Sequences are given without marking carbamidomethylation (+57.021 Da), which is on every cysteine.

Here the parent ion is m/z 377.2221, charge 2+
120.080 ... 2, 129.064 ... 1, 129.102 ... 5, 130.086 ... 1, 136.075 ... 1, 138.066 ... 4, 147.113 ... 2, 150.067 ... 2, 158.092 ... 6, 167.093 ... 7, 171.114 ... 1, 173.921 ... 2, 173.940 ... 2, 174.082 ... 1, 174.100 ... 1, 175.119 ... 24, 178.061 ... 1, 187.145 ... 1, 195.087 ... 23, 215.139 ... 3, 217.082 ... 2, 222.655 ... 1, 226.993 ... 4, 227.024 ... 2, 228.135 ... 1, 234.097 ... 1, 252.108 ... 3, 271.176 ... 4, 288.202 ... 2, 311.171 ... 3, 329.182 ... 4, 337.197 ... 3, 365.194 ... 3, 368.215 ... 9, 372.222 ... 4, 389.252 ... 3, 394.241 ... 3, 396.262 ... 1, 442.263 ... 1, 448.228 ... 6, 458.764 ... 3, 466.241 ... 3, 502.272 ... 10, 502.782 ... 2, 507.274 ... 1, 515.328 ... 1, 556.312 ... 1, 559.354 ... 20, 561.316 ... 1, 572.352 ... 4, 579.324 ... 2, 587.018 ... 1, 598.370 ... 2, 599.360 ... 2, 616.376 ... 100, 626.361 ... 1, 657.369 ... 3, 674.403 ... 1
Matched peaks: 175.12 [y1 +R], 288.20 [y2 +L], 389.25 [y3 +T], 559.35 [y5 +GL], 616.38 [y6 +G], 195.09 [b2 +HG], 252.11 [b3 +G], 365.19 [b4 +L], 466.24 [b5 +T], 579.32 [b6 +L], 158.09 [y1-NH3], 271.18 [y2-NH3], 372.22 [y3-NH3], 598.37 [y6-H2O], 234.10 [b3-H2O], 448.23 [b5-H2O], 561.32 [b6-H2O], 167.09 [a2], 337.20 [a4], 368.22 [prec-H2O^2], 171.11 [internal GL], 187.15 [internal LT-CO], 215.14 [internal LT], 228.14 [internal GGL], 329.18 [internal GGLT]
First choice: HGGLTLR [0.99]
Formula: C32H56N12O9
Calculated monoisotopic mass: 752.4293 Da
Precursor error: +0.4 ppm
Protein: WD repeat-containing protein 18 (WDR18, Q9BV38)
Taxon: Homo sapiens
Neutral mass: 752.430 Da
Order not shown by the fragments: none

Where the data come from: The analysed material came from Homo sapiens. Sample conditions: treatment: bait: KAT6A-P300 fusion. Peptides were generated by digestion with trypsin. Fragmentation was carried out by HCD, with Orbitrap Exploris 480 as the instrument.